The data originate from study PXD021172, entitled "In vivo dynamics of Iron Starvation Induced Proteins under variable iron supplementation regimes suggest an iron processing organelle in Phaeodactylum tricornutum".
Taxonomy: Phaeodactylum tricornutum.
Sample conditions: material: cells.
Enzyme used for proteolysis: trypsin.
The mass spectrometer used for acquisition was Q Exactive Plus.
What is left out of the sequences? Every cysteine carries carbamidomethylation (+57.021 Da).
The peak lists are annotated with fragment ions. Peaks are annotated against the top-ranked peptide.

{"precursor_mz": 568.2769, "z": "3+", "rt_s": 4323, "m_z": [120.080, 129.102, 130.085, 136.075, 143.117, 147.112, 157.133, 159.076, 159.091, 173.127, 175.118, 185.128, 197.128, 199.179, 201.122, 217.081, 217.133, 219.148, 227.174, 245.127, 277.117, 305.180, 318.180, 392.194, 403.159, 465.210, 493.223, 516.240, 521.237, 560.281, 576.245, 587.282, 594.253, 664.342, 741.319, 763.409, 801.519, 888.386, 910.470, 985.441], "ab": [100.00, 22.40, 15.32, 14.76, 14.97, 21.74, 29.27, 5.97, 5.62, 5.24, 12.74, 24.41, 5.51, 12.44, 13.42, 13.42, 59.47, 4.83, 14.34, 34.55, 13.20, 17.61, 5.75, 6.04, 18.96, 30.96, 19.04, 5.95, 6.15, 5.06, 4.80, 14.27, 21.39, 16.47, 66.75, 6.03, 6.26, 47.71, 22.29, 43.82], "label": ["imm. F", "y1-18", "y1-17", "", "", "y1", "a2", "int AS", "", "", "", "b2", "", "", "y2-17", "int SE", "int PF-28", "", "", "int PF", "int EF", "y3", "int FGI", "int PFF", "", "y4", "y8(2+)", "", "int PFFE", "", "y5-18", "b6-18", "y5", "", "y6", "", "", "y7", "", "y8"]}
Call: LASEFGIPFFECSAK, 99%
Modified residues: only the fixed ones | Chemical formula: C79H115N17O23S | Theoretical neutral mass: 1701.8072 Da | Error: +1.0 ppm | Intensity explained: 79% | Cleavages seen: 8 of 14 | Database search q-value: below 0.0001 | Protein's organism: Phaeodactylum tricornutum | Neutral mass: 1701.809 Da | Stretches of unproven order: L1-A2, S3-I7, S13-A14